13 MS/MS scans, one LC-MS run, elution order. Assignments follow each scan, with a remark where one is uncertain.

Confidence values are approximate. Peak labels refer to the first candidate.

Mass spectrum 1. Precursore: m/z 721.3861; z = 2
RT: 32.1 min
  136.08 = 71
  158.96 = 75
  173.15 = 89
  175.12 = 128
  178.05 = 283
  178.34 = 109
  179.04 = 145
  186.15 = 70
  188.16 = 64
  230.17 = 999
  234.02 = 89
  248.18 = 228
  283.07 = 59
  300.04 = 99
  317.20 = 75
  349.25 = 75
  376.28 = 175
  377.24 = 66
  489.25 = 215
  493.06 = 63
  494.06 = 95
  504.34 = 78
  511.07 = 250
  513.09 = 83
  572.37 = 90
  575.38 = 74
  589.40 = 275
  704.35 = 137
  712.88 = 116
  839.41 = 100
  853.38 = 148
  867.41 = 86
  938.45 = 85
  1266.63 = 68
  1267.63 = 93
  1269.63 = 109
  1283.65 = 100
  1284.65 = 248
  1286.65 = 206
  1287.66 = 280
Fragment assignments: {"230.17": "tag ion", "589.40": "y3", "853.38": "b5", "175.12": "y1", "712.88": "precursor-NH3^2+", "572.37": "y3-NH3", "349.25": "a1", "377.24": "b1"}
Rank 1: (tmt)-FSNC(cam)N(deam)GK(tmt)R (prob. 45%)

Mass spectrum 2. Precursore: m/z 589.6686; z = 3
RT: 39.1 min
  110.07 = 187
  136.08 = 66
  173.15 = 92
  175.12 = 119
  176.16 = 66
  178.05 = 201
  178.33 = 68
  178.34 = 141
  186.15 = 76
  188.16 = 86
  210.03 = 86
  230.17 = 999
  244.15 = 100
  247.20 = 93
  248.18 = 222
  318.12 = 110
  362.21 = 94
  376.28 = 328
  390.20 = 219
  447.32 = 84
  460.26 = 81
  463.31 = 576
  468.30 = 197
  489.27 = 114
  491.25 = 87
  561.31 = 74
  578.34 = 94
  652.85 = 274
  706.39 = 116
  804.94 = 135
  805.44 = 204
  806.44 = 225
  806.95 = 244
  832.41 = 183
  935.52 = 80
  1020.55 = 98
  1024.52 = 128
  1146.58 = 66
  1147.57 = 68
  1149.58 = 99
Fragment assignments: {"230.17": "tag ion", "463.31": "y2", "376.28": "y1", "652.85": "b7^2+", "390.20": "b1", "468.30": "y4^2+", "832.41": "b5", "489.27": "b2", "362.21": "a1", "578.34": "y3", "561.31": "y3-NH3"}
Rank 1: (tmt)-C(cam)VVEDK(tmt)N(deam)SK(tmt) (prob. 99%)
Mods: a TMT 6/10/11-plex tag on the N-terminus, carbamidomethylation on C1, a TMT 6/10/11-plex tag on K6, deamidation on N7 and a TMT 6/10/11-plex tag on K9; Elemental formula: C67[13C]12H134N15[15N]3O24S; Bond coverage: 6 of 8

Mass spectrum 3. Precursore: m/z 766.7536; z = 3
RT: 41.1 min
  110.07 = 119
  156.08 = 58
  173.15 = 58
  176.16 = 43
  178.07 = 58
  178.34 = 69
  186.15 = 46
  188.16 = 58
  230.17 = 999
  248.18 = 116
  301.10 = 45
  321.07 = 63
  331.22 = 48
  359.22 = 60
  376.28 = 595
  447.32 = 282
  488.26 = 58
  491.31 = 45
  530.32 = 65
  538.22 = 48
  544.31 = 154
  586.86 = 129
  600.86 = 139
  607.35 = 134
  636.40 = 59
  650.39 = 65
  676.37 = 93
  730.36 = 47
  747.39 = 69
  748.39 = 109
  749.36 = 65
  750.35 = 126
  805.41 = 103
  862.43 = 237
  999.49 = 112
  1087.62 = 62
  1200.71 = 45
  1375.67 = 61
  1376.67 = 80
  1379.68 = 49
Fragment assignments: {"230.17": "tag ion", "376.28": "y1", "862.43": "y6", "544.31": "b5^2+", "600.86": "b6^2+", "110.07": "immonium H", "999.49": "y7", "748.39": "y4", "805.41": "y5", "650.39": "b7^2+", "1087.62": "b5", "359.22": "b1", "488.26": "b2", "331.22": "a1", "730.36": "b4", "491.31": "y2", "1200.71": "b6"}
Rank 1: (tmt)-EEQNK(tmt)LVHGGPC(cam)DK(tmt) (prob. 99%)
Mods: a TMT 6/10/11-plex tag on the N-terminus, a TMT 6/10/11-plex tag on K5, carbamidomethylation on C12 and a TMT 6/10/11-plex tag on K14; Elemental formula: C90[13C]12H167N24[15N]3O30S; Bond coverage: 11 of 13; Specificity: one end was not made by the enzyme

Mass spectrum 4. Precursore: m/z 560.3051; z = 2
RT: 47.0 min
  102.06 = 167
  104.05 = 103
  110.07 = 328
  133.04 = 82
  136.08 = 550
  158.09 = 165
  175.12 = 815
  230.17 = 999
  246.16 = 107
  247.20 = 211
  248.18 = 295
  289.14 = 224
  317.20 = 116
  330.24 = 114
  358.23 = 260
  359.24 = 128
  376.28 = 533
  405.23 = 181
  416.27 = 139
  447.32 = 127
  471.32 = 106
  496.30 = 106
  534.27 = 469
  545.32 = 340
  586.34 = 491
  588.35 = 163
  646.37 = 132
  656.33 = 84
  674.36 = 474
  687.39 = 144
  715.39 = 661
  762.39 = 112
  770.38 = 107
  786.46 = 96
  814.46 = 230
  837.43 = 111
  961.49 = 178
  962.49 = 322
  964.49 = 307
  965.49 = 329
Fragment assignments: {"230.17": "tag ion", "175.12": "y1", "715.39": "b4", "586.34": "b3", "534.27": "y4", "358.23": "b1", "814.46": "b5", "289.14": "y2-NH3", "405.23": "y3", "102.06": "immonium E", "158.09": "y1-NH3", "687.39": "a4", "330.24": "a1", "762.39": "y6", "471.32": "b2", "104.05": "immonium M", "786.46": "a5"}
Rank 1: (tmt)-QIN(deam)EVMR (prob. 99%)
Mods: a TMT 6/10/11-plex tag on the N-terminus and deamidation on N3; Elemental formula: C44[13C]4H83N12[15N]O15S; Bond coverage: 6 of 6

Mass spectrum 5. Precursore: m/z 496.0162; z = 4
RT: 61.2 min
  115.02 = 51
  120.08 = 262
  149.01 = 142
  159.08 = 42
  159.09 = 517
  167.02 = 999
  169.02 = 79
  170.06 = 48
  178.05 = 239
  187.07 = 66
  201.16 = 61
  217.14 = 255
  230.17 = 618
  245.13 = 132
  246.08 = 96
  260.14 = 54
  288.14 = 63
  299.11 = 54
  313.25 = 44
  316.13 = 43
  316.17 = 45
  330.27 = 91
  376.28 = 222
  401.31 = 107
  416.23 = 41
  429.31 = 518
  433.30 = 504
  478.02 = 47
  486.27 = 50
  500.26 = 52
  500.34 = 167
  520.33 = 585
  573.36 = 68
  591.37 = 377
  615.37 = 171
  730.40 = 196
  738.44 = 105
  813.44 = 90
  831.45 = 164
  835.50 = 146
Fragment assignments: {"230.17": "tag ion", "520.33": "y3", "429.31": "b2", "159.09": "immonium W", "433.30": "y2", "591.37": "y4", "120.08": "immonium F", "217.14": "internal PF-CO", "376.28": "y1", "730.40": "b5", "615.37": "b4", "500.34": "b3", "831.45": "b6", "835.50": "y6", "245.13": "internal PF", "401.31": "a2", "738.44": "y5", "330.27": "a1", "813.44": "b6-H2O", "573.36": "y4-H2O", "187.07": "internal AD", "288.14": "internal TW", "260.14": "internal TW-CO", "500.26": "b7-H2O^2+", "316.17": "internal PFA", "316.13": "internal WE", "159.08": "internal AS", "416.23": "b6^2+"}
Rank 1: K(tmt)AADDTWEPFASGK(tmt) (prob. 98%)
Mods: a TMT 6/10/11-plex tag on K1 and a TMT 6/10/11-plex tag on K14; Elemental formula: C84[13C]8H139N19[15N]2O27; Bond coverage: 11 of 13

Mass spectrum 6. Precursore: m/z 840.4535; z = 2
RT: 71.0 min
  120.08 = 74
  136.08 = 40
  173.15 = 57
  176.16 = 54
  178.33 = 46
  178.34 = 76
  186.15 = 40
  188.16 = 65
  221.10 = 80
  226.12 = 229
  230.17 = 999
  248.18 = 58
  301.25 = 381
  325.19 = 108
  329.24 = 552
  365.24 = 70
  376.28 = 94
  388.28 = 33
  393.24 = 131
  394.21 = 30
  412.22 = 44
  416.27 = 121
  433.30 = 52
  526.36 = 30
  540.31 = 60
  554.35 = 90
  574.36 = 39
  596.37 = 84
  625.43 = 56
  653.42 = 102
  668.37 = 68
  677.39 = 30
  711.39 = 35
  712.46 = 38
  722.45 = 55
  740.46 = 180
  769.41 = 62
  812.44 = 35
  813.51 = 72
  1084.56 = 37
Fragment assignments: {"230.17": "tag ion", "393.24": "b1", "416.27": "y2-NH3", "376.28": "y1", "596.37": "y3", "120.08": "immonium F", "365.24": "a1", "668.37": "b3", "769.41": "b4", "540.31": "b2", "433.30": "y2", "136.08": "immonium Y", "1084.56": "b7", "711.39": "y4", "812.44": "y5"}
Rank 1: (tmt)-YFQTVTDYGK(tmt) (prob. 99%)
Mods: a TMT 6/10/11-plex tag on the N-terminus and a TMT 6/10/11-plex tag on K10; Elemental formula: C73[13C]8H120N14[15N]2O22; Bond coverage: 9 of 9; Specificity: one end was not made by the enzyme

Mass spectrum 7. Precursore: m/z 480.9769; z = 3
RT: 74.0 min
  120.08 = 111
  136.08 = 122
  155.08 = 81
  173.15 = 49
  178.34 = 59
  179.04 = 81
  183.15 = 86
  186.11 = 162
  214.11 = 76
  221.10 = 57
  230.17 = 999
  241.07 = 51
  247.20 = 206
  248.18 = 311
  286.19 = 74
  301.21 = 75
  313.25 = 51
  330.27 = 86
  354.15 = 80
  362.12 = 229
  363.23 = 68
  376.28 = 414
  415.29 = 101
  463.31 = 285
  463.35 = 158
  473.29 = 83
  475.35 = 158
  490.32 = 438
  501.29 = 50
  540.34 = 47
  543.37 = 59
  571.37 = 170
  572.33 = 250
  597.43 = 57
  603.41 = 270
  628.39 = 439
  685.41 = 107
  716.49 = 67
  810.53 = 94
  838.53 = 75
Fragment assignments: {"230.17": "tag ion", "628.39": "b3", "490.32": "y2", "376.28": "y1", "603.41": "y3", "571.37": "b2", "810.53": "a5", "473.29": "y2-NH3", "838.53": "b5", "286.19": "b2^2+", "363.23": "b4^2+", "716.49": "y4", "543.37": "a2"}
Rank 1: (tmt)-LK(succ)GPLLNK(tmt) (prob. 90%)
Mods: a TMT 6/10/11-plex tag on the N-terminus, succinylation on K2 and a TMT 6/10/11-plex tag on K8; Elemental formula: C61[13C]8H119N13[15N]2O17; Bond coverage: 6 of 7

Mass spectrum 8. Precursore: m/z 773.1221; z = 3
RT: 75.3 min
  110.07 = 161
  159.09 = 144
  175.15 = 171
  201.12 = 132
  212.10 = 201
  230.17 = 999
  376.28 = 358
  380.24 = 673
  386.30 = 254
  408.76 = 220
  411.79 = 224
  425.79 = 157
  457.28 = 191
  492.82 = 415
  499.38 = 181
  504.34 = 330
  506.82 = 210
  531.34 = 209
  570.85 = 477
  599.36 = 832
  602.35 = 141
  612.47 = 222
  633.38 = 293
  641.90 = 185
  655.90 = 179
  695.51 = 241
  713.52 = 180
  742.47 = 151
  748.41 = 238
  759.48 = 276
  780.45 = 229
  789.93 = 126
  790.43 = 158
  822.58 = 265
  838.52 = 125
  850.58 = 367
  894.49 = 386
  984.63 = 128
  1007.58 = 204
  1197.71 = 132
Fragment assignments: {"230.17": "tag ion", "599.36": "b8^2+", "380.24": "b3^2+", "570.85": "b7^2+", "894.49": "y5", "376.28": "y1", "504.34": "y2", "633.38": "y3", "759.48": "b3", "780.45": "y4", "408.76": "b4^2+", "506.82": "b6^2+", "1007.58": "y6", "457.28": "b5^2+", "655.90": "b9^2+", "1197.71": "b8"}
Rank 1: (tmt)-K(tmt)GDGPVQGIINFEQK(tmt) (prob. 99%)
Mods: a TMT 6/10/11-plex tag on the N-terminus, a TMT 6/10/11-plex tag on K1 and a TMT 6/10/11-plex tag on K15; Elemental formula: C96[13C]12H176N23[15N]3O29; Bond coverage: 12 of 14; Specificity: one end was not made by the enzyme

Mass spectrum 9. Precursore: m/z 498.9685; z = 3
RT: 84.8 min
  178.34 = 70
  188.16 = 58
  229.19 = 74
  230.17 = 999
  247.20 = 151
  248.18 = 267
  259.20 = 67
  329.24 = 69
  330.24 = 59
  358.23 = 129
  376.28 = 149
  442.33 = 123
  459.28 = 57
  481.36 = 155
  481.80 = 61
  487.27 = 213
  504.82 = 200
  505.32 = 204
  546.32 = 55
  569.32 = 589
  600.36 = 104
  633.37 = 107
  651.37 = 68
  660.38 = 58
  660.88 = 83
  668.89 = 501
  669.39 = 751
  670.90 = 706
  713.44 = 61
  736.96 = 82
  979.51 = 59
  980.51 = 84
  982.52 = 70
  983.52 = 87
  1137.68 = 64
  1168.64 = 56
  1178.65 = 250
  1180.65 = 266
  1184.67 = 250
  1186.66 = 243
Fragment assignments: {"230.17": "tag ion", "487.27": "b2", "505.32": "y7^2+ M+1", "504.82": "y7^2+", "376.28": "y1", "358.23": "b1", "600.36": "b3", "1137.68": "y8", "713.44": "b4", "330.24": "a1", "459.28": "a2"}
Rank 1: (tmt)-QEILAALEK(tmt), carrying a sodium ion in place of a proton (+21.982 Da) at an undetermined site (prob. 40%)

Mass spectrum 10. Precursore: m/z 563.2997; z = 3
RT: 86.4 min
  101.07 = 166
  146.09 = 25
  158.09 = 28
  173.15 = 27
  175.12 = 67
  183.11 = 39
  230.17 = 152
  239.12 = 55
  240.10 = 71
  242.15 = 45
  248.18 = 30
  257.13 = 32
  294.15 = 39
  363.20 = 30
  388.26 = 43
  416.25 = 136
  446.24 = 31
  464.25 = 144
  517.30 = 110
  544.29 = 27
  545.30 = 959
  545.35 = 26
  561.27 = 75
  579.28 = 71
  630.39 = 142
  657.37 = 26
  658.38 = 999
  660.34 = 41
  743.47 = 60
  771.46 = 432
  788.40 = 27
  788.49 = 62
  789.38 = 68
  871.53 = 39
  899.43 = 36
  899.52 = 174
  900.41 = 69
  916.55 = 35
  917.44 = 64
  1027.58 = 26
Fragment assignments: {"658.38": "b3", "545.30": "b2", "771.46": "b4", "899.52": "b5", "101.07": "immonium Q", "230.17": "tag ion", "464.25": "y4", "630.39": "a3", "416.25": "b1", "517.30": "a2", "561.27": "y5-H2O", "240.10": "internal QQ(-nh3)", "579.28": "y5", "900.41": "y8-NH3", "789.38": "y7", "175.12": "y1", "917.44": "y8", "743.47": "a4", "242.15": "internal LQ", "388.26": "a1", "660.34": "y6-H2O", "871.53": "a5", "899.43": "y8-H2O", "446.24": "y4-H2O", "363.20": "y3", "158.09": "y1-NH3"}
Rank 1: (tmt)-WELLQQ(-nh3)VDTSTR (prob. 60%); or (tmt)-WELLQ(-nh3)QVDTSTR (prob. 10%)
Same sequence; the site is what is uncertain.

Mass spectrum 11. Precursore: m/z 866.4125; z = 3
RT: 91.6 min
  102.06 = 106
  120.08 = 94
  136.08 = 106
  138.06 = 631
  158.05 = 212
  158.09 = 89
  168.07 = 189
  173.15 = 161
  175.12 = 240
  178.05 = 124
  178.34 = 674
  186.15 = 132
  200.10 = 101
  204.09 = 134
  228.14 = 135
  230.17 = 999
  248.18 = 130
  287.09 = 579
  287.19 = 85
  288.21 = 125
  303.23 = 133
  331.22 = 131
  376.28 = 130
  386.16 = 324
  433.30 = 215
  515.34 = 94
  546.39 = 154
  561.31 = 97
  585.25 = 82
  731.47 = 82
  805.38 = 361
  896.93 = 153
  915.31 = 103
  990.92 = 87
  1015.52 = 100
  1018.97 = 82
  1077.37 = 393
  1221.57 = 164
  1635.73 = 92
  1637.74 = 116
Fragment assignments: {"230.17": "tag ion", "805.38": "b5", "433.30": "y2", "546.39": "y3", "896.93": "y14^2+", "303.23": "a1", "331.22": "b1", "376.28": "y1", "102.06": "immonium E", "136.08": "immonium Y", "561.31": "b3", "731.47": "y5", "1018.97": "y16^2+"}
Rank 1: (tmt)-TTEEDAGSYSC(cam)WVENAIGK(tmt) plus a sodium ion in place of a proton (+21.982 Da), site not determined (prob. 40%)

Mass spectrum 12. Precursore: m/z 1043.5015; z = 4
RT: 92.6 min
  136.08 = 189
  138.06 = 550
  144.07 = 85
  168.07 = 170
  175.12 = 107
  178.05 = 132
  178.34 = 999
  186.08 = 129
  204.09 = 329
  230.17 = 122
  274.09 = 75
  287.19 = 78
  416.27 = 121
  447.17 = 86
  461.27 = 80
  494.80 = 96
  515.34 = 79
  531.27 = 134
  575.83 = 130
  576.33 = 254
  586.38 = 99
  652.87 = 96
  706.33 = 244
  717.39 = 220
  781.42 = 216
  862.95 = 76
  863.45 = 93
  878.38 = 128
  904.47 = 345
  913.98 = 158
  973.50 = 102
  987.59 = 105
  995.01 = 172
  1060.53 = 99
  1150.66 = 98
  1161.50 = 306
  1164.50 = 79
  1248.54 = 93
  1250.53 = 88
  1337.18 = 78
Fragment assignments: {"904.47": "b12-H2O^2+", "1161.50": "y11", "576.33": "b6^2+ M+1", "706.33": "y6", "717.39": "b9^2+", "781.42": "b10^2+", "136.08": "immonium Y", "995.01": "b13^2+", "531.27": "b3", "575.83": "b6^2+", "878.38": "y8", "230.17": "tag ion", "175.12": "y1", "987.59": "b5", "1150.66": "b6", "652.87": "b8^2+", "863.45": "b11^2+ M+1", "1248.54": "y12", "862.95": "b11^2+"}
Rank 1: (tmt)-ADDK(tmt)VYPGEQYTYM(ox)LLATEEQSPGEGDGNC(cam)VTR with an M+3 precursor (prob. 85%)
Mods: a TMT 6/10/11-plex tag on the N-terminus, a TMT 6/10/11-plex tag on K4, oxidation on M14 and carbamidomethylation on C30; Elemental formula: C172[13C]8H277N43[15N]2O64S2; Bond coverage: 13 of 32

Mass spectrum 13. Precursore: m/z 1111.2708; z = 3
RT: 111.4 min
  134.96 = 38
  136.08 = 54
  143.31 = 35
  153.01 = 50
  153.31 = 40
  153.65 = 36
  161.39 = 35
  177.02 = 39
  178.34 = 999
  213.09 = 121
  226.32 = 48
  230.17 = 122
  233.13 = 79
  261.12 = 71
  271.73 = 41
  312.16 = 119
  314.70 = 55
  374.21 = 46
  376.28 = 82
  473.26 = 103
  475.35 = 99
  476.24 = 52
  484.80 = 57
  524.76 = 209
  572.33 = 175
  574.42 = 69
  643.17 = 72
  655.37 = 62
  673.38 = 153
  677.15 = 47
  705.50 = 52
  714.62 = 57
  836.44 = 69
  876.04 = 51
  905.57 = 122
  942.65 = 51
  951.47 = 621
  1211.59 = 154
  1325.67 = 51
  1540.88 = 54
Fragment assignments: {"951.47": "b6", "572.33": "b3", "1211.59": "b8", "673.38": "b4", "905.57": "y6", "230.17": "tag ion", "312.16": "internal PDV", "473.26": "b2", "475.35": "y2", "376.28": "y1", "574.42": "y3", "836.44": "b5", "655.37": "b4-H2O", "136.08": "immonium Y", "374.21": "internal PYL"}
Rank 1: (tmt)-NEVTYDPYLVLIPDVAAYC(cam)PAYVVK(tmt) with an M+1 precursor (prob. 90%)
Mods: a TMT 6/10/11-plex tag on the N-terminus, carbamidomethylation on C19 and a TMT 6/10/11-plex tag on K25; Elemental formula: C151[13C]8H242N30[15N]2O43S; Bond coverage: 10 of 24

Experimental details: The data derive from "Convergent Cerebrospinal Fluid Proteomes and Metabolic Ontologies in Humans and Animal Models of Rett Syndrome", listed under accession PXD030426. Species in the dataset: Homo sapiens and Rattus norvegicus. Digestion of the proteins employed trypsin. For these measurements the instrument was Orbitrap Fusion Lumos and fragmentation was done by HCD.